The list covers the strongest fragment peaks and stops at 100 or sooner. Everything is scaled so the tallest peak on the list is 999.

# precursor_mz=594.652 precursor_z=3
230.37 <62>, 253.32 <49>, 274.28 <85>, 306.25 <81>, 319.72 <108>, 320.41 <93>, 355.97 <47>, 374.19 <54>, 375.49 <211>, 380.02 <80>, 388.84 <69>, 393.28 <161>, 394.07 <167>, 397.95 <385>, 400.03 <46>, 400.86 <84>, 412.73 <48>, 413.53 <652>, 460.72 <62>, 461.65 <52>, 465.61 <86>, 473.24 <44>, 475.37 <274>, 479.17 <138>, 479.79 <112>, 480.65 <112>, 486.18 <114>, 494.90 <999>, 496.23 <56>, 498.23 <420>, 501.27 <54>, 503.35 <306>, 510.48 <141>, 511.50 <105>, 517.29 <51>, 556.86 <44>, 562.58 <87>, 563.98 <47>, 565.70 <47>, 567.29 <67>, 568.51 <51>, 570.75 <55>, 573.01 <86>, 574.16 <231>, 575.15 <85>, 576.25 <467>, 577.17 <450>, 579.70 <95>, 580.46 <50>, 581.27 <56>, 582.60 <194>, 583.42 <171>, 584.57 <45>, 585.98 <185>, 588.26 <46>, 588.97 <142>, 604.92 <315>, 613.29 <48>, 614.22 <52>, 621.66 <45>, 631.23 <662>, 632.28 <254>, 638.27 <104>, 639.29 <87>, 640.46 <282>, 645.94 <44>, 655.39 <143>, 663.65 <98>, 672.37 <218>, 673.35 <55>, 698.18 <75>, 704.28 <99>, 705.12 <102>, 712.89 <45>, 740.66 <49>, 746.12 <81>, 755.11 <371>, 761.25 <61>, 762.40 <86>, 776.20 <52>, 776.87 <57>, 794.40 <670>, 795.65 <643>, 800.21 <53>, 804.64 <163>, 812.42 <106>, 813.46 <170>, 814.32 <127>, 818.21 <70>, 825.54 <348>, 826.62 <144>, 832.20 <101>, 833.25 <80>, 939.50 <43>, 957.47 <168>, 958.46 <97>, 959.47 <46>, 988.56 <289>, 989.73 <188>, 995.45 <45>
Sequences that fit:
* [+229.1629]-VPNDK[+42.0106]YYGAQTVR	99%
Molecular formula: C77[13C]4H125N20[15N]O24; Matched intensity: 52%; Cleavages seen: 8 of 12; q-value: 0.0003; Source protein: Fumarate hydratase, mitochondrial (FH, P07954); Protein positions: 62-74; Precursor neutral mass: 1780.934 Da
Peak assignments: y2 at 274.28 | y7(2+) at 397.95 | b5(2+) at 413.53 | y8(2+) at 479.17 | b6(2+) at 494.90 | y4 at 503.35 | b7(2+) at 576.25 | precursor-18(3+) at 588.97 | b8(2+) at 604.92 | y6 at 631.23 | y6 M+1 at 632.28 | b9(2+) at 640.46 | b4 at 655.39 | b11(2+) at 755.11 | y7 at 794.40 | b12-18(2+) at 795.65 | b12(2+) at 804.64 | b5 at 825.54 | b5 M+1 at 826.62 | y8-18 at 939.50 | y8 at 957.47 | y8 M+1 at 958.46 | b6 at 988.56 | b6 M+1 at 989.73

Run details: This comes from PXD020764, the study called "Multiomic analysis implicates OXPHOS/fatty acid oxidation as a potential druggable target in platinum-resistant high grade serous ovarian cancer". The sample analysed here came from Homo sapiens. Paired high grade serous ovarian cancer cell lines taken from three patients before and after acquiring platinum resistance were treated with carboplatin (8 and 24 hours) or vehicle, in biological triplicate, and profiled by multiomics to find pathways linked to resistance. These runs are the acetylome of the cell lines, multiplexed as six TMT-10plex groups, each with a pooled bridge channel. The sample: material: cells; health: high grade serous ovarian cancer; extract: acetyl-lysine peptide enrichment (acetylome); multiplexed conditions: cell line pairs (platinum-sensitive and resistant), carboplatin 8 h, 24 h or vehicle, plus bridge channel. The peptides come from proteins digested with trypsin. Measured on Orbitrap Fusion (CID). Expect fragment mass errors of up to 0.5 m/z.